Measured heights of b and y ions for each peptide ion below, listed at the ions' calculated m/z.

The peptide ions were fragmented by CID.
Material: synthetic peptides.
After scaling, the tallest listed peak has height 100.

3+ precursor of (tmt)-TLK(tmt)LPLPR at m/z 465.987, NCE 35
175.12 6 y1+
272.17 4 y2+
331.22 2 b1+
401.28 17 b3++
444.30 10 b2+
457.83 43 b4++
476.83 5 y6++
482.31 11 y4+
506.35 9 b5++
533.37 12 y7++
562.89 100 b6++
595.39 4 y5+
611.42 9 b7++

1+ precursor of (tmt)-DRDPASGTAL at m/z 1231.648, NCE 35
501.30 8 b2+
519.28 7 y6+
616.33 59 y7+
784.42 2 b5+
871.45 4 b6+
887.46 100 y9+
928.47 2 b7+
1029.52 2 b8+
1100.55 13 b9+

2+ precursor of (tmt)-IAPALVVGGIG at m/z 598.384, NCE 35
402.23 40 y5+
794.53 100 b6+
893.60 40 b7+
1007.65 40 b9+

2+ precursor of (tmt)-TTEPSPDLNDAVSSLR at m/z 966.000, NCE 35
331.22 8 b1+
375.24 1 y3+
431.22 2 y8++
432.27 11 b2+
462.27 3 y4+
545.28 1 y10++
561.31 67 b3+
593.81 2 y11++
632.37 71 y6+
637.32 2 y12++
658.36 3 b4+
745.39 16 b5+
747.40 5 y7+
750.37 2 y14++
842.45 2 b6+
861.44 8 y8+
974.53 52 y9+
1070.56 7 b8+
1089.55 3 y10+
1184.60 5 b9+
1186.61 19 y11+
1273.64 6 y12+
1299.63 44 b10+
1370.66 100 b11+
1469.73 8 b12+
1499.73 3 y14+
1556.76 4 b13+
1600.78 8 y15+
1643.80 1 b14+
1756.88 5 b15+

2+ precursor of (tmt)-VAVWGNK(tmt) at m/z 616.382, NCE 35
329.24 40 b1+
376.28 22 y1+
400.28 65 b2+
490.32 14 y2+
499.34 83 b3+
547.34 68 y3+
685.42 33 b4+
733.42 100 y4+
742.44 14 b5+
832.49 49 y5+
856.49 12 b6+
903.52 73 y6+

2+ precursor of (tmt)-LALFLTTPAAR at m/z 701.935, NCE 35
258.15 2 y5++
317.19 2 y3+
343.25 61 b1+
414.29 100 b2+
515.29 14 y5+
527.38 77 b3+
616.34 49 y6+
674.44 88 b4+
729.43 55 y7+
787.53 45 b5+
876.49 81 y8+
888.58 28 b6+
989.58 87 y9+
1060.61 88 y10+
1157.71 5 b9+
1228.75 14 b10+

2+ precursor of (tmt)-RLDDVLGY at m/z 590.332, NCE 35
182.08 4 y1+
239.10 9 y2+
352.19 3 y3+
365.21 100 b4++
386.27 3 b1+
414.74 21 b5++
451.26 1 y4+
471.28 40 b6++
499.36 35 b2+
566.28 1 y5+
614.38 10 b3+
729.41 14 b4+
828.48 11 b5+
941.56 14 b6+
998.58 6 b7+

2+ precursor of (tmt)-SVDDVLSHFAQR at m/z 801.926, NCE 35
303.18 3 y2+
317.20 10 b1+
374.21 5 y3+
416.27 9 b2+
521.28 7 y4+
531.30 75 b3+
536.78 2 y9++
541.79 9 b8++
594.29 1 y10++
615.32 10 b9++
643.83 2 y11++
646.32 100 b4+
650.84 14 b10++
658.34 12 y5+
714.87 16 b11++
745.39 39 b5+
858.48 34 b6+
945.51 12 b7+
957.53 79 y8+
1072.55 59 y9+
1082.57 5 b8+
1187.58 12 y10+
1229.64 5 b9+
1286.65 9 y11+
1300.67 3 b10+
1428.73 10 b11+

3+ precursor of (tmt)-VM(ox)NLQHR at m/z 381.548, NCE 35
156.59 5 y2++
175.12 26 y1+
220.62 3 y3++
277.16 16 y4++
312.18 36 y2+
329.24 17 b1+
334.19 9 y5++
407.70 6 y6++
440.24 100 y3+
476.27 21 b2+
484.76 13 b6++
553.32 12 y4+
590.32 75 b3+
667.36 5 y5+
703.40 6 b4+
831.46 3 b5+

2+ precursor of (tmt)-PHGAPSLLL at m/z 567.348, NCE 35
245.19 4 y2+
296.67 2 b4++
345.20 2 b5++
388.72 14 b6++
445.30 100 y4+
464.28 5 b2+
501.80 88 b8++
521.30 3 b3+
542.35 17 y5+
592.34 30 b4+
613.39 1 y6+
670.41 1 y7+
776.43 3 b6+
889.51 16 b7+
1002.59 1 b8+

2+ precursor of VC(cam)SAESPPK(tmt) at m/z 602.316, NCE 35
260.11 5 b2+
329.21 3 y4++
347.14 2 b3+
376.28 11 y1+
418.18 3 b4+
429.25 1 y6++
472.77 3 y7++
473.33 10 y2+
547.22 18 b5+
552.78 4 y8++
570.38 100 y3+
634.25 21 b6+
657.41 32 y4+
731.30 3 b7+
786.46 10 y5+
828.36 2 b8+
857.49 4 y6+
944.53 10 y7+